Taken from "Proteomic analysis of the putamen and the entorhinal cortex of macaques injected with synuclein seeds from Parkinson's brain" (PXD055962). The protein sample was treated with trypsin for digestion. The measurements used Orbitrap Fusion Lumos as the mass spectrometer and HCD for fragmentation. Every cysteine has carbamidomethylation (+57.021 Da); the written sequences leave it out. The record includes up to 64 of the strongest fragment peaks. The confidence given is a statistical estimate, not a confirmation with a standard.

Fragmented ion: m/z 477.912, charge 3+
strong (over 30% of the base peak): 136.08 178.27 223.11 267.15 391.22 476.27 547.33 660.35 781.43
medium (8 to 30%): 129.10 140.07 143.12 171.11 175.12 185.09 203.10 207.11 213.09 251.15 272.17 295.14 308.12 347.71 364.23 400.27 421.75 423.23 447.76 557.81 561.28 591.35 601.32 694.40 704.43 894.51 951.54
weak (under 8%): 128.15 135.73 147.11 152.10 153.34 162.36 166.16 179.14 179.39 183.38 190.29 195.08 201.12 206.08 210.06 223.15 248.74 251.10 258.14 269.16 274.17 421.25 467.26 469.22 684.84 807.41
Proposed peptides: {"ETSYGLSFFKPR": "99%"}
Molecular formula: C67H98N16O19 | Calculated mass: 1430.7194 Da | Bonds covered: 10 of 11 | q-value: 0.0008 | Source protein: Sorting and assembly machinery component 50 homolog (SAMM50, A0A096NKJ2) | Neutral mass: 1430.714 Da
Fragment annotation: 476.27 y8^2+, 136.08 immonium Y, 781.43 y6, 223.11 int SY-28, 267.15 int FF-28, 391.22 y6^2+, 547.33 y4, 143.12 int GL-28, 694.40 y5, 272.17 y2, 557.81 y9^2+, 400.27 y3, 951.54 y8, 295.14 int FF, 175.12 y1, 601.32 y10^2+, 203.10 a2, 347.71 y5^2+, 308.12 int SYG, 894.51 y7, 213.09 b2-18, 447.76 y7^2+, 171.11 int GL, 467.26 y8-18^2+, 258.14 int GLS, 274.17 y4^2+, 251.10 int SY, 201.12 int LS